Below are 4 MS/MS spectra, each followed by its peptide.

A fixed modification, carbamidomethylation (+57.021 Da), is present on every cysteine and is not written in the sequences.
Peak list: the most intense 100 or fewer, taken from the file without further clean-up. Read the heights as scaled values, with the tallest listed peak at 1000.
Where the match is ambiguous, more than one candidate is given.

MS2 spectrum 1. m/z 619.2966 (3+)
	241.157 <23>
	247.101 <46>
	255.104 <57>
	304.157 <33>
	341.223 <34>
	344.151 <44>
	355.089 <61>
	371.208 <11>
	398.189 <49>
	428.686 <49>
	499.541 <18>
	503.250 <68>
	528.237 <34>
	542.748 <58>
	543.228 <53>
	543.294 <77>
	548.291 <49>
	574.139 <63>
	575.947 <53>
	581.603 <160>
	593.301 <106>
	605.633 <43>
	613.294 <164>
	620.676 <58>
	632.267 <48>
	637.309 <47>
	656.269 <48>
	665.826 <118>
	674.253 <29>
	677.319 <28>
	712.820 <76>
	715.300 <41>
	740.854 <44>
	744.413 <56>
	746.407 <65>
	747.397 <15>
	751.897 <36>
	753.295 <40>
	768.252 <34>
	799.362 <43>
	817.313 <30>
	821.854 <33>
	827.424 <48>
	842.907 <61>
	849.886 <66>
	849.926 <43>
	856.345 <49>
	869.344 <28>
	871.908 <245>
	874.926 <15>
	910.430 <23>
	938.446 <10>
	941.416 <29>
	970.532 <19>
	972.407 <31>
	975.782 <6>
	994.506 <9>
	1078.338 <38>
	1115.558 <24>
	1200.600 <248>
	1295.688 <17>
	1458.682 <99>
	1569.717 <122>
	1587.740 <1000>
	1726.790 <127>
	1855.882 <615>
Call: [Delta:H(2)C(2)]-LEEEEDRGQQLQAER - high
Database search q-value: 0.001
Fragment matches: y13 (1587.740), y10 (1200.600), p-H2O^3+ (613.294), y13-H2O (1569.717), y12 (1458.682), y9^2+ (543.294), y4 (503.250), y14-H2O^2+ (849.886), y6 (744.413), b3 (398.189), b5 (656.269), b6-H2O (753.295), y2 (304.157), b11^2+ (677.319), a2 (241.157)

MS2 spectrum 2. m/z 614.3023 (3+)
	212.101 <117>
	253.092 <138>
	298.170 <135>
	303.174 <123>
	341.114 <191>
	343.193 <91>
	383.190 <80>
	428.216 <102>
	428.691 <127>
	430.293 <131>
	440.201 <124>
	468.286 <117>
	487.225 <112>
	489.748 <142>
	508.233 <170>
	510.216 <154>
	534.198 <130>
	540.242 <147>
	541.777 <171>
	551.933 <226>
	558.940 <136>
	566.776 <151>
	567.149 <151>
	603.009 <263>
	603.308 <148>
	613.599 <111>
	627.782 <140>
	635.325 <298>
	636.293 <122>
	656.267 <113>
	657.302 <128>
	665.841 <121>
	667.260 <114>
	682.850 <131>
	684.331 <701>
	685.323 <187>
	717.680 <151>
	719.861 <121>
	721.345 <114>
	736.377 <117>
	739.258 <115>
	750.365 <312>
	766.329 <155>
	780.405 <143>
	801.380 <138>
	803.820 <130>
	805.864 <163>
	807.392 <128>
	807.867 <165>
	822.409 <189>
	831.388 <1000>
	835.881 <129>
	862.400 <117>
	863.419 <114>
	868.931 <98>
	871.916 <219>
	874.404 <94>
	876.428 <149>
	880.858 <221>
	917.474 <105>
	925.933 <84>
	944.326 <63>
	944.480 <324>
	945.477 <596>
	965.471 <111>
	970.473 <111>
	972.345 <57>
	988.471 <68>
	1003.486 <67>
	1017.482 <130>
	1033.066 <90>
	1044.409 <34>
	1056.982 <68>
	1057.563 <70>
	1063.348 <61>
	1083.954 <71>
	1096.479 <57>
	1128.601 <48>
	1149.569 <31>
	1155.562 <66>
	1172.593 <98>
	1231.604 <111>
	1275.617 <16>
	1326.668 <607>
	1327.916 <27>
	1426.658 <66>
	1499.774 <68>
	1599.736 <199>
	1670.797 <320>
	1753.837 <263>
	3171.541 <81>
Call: VAATGDGPDIIFWAHDR - very high
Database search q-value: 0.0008
Peptide ends: one end was not made by the enzyme
Fragment matches: y6 (831.388), y5 (684.331), y11 (1326.668), y7 (944.480), y15 (1670.797), y10^2+ (635.325), y14 (1599.736), b9-H2O (766.329), y16-H2O^2+ (862.400), y12^2+ (721.345), y9 (1172.593), b4 (343.193), y8 (1057.563), y9-NH3 (1155.562)

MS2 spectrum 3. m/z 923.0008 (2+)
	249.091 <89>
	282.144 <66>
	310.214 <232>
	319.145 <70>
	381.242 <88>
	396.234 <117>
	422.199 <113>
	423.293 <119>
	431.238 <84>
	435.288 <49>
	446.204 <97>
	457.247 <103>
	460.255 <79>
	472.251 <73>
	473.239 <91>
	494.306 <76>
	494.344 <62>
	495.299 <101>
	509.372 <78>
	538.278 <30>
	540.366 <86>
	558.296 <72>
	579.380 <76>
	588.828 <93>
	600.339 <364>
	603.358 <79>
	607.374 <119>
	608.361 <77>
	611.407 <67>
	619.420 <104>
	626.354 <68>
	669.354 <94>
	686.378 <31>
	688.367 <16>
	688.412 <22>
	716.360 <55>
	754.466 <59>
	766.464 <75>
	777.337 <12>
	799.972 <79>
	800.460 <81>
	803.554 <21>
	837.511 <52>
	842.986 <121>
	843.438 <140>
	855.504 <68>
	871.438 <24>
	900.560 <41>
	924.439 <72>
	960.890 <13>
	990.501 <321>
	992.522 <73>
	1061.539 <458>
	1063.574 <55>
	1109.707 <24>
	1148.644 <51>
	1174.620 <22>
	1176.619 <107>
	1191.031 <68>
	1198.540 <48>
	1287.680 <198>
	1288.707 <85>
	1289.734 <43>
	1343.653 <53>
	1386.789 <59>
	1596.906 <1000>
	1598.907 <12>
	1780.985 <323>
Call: TM[Oxidation]PLVLLAFQDKPEAR - very high
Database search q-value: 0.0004
Peptide ends: one end was not made by the enzyme
Fragment matches: y14 (1596.906), y9 (1061.539), y5 (600.339), y8 (990.501), int(PLV) (310.214), y7 (843.438), int(M[Oxidation]PLV) (457.247), b2 (249.091), int(LAFQ) (460.255), b7-H2O (766.464), y4 (472.251), b5 (558.296), b8 (855.504), b3-CH4SO (282.144), y12 (1386.789), y10 (1174.620)

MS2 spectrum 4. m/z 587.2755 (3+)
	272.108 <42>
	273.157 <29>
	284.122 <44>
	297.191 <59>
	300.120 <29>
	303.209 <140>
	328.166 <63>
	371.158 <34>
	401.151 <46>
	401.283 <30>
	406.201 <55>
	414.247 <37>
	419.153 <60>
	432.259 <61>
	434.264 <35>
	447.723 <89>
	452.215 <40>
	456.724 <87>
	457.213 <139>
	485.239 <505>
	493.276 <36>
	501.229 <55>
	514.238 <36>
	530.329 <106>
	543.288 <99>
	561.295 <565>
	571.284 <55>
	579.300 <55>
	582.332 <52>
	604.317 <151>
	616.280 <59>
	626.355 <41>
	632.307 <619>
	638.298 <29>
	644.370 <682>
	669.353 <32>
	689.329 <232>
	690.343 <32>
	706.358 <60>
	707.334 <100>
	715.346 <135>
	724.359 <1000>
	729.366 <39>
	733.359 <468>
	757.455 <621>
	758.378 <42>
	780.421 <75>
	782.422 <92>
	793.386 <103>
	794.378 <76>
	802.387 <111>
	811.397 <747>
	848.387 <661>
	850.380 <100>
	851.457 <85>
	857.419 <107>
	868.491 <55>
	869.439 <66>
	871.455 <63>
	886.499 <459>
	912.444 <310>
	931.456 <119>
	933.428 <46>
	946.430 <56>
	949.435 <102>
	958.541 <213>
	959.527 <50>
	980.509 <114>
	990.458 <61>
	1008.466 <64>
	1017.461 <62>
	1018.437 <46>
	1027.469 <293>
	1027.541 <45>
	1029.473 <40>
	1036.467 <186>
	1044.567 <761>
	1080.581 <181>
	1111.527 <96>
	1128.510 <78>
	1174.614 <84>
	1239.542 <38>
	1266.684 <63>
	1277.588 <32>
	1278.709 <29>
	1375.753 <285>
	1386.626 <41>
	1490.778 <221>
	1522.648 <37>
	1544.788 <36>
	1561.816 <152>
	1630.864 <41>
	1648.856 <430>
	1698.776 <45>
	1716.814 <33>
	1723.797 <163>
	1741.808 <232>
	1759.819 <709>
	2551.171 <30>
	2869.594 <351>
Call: M[Oxidation]LLE[Dehydrated]FTDTSYEEKR - high
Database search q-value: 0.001
Fragment matches: y5 (724.359), y6 (811.397), p (1759.819), b7 (848.387), b5 (632.307), y4 (561.295), b4 (485.239), b6 (733.359), y7 (912.444), y8 (1027.469), b9 (1036.467), a5 (604.317), y2 (303.209), b6-H2O (715.346), y6-H2O (793.386), b8 (949.435), y5-NH3 (707.334), y4-H2O (543.288), y7-H2O^2+ (447.723), y7^2+ (456.724), y9 (1128.510), y6-NH3 (794.378), a9 (1008.466), y3 (432.259), y5-H2O (706.358), y6^2+ (406.201), y11 (1386.626), y3-H2O (414.247), y8^2+ (514.238), y10^2+ (638.298)

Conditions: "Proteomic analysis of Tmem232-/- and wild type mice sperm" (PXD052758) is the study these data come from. Organism: Mus musculus. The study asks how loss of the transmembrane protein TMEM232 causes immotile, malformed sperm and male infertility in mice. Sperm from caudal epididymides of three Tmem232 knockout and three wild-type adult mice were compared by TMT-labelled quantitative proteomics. For digestion, trypsin was used. Instrument | timsTOF Pro. Charge deconvolution was applied to those fragments whose charge was readable.